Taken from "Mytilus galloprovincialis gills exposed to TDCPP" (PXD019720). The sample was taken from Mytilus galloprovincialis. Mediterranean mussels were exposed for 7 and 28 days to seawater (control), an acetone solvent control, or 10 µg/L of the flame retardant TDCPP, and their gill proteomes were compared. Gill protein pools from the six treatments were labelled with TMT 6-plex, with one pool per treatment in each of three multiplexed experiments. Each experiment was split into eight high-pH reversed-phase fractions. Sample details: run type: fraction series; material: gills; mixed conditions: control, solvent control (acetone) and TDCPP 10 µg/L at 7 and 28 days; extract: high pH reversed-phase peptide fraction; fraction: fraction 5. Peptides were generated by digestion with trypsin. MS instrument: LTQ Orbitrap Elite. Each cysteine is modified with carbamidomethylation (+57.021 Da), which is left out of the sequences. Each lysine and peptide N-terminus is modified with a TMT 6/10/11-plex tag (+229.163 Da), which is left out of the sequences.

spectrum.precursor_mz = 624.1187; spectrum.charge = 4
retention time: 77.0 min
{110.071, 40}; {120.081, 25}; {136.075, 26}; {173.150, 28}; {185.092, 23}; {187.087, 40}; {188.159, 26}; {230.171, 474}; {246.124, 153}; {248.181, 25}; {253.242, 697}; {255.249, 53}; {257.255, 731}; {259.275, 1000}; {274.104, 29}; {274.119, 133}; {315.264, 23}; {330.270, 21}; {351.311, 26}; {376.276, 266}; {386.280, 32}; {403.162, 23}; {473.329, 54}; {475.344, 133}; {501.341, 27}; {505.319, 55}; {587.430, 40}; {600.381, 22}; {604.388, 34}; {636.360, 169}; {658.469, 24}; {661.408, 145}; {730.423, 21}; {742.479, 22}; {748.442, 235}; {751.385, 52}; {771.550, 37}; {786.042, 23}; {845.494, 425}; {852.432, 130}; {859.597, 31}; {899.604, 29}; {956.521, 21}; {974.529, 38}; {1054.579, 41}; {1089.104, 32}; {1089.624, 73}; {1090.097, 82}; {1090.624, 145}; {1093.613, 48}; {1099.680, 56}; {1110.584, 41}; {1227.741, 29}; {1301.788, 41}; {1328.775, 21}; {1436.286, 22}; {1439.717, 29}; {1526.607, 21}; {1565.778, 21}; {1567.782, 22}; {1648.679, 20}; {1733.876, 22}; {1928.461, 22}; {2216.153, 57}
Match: KALQAEQGKTDMEK (good, 90%)
PTMs: only the fixed ones
Elemental formula: C97[13C]16H193N23[15N]4O32S
Calculated monoisotopic mass: 2492.4444 Da
Precursor error: +0.5 ppm
Explained intensity: 21%
Cleavages seen: 11 of 13
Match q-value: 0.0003
Source protein: Dynein light intermediate chain, axonemal (MGAL_10B056931, A0A8B6HSL7)
Location: 177-190
Measured neutral mass: 2492.446 Da
Ion assignments: y1 (376.276), y2 (505.319), y3 (636.360), y4 (751.385), y5 (852.432), b1 (587.430), b2 (658.469), b3 (771.550), b3^2+ (386.280), b4 (899.604), b6 (1099.680), b7 (1227.741), tag ion (230.171)